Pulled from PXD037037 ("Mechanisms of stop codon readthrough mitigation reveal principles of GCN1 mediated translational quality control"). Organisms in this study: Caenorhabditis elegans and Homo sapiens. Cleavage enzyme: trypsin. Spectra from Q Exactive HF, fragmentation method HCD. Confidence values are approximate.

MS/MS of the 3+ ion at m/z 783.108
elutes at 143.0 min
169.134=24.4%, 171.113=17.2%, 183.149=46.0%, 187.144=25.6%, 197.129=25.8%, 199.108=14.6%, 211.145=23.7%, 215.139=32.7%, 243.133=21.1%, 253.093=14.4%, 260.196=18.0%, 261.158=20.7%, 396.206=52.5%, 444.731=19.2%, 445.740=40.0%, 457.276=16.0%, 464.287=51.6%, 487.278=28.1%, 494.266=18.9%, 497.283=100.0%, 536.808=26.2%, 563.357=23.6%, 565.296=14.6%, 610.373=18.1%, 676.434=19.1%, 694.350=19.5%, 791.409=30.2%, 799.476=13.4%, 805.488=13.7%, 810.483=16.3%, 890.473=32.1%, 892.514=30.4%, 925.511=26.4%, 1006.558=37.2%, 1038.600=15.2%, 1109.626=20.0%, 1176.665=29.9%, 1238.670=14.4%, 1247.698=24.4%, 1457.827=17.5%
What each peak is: 260.20: y2 +IK, 464.29: y4 +GF, 563.36: y5 +V, 676.43: y6 +L, 805.49: y7 +E, 892.51: y8 +S, 1006.56: y9 +N, 1176.67: y11 +GL, 1247.70: y12 +A, 1457.83: y14 +PL, 197.13: b2 +VP, 890.47: b8, 445.74: b8^2, 494.27: b9^2 +P, 169.13: a2
Putative peptide: VPTLNIHDPLAGLNSELVGFIK [99%]
PTMs: none
Calculated monoisotopic mass: 2346.2947 Da
Intensity explained: 39%
Bond coverage: 12 of 21
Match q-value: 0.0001
Measured neutral mass: 2346.302 Da
Order taken from the database: V1-P2, T3-D8, G12-L13, G19-F20, I21-K22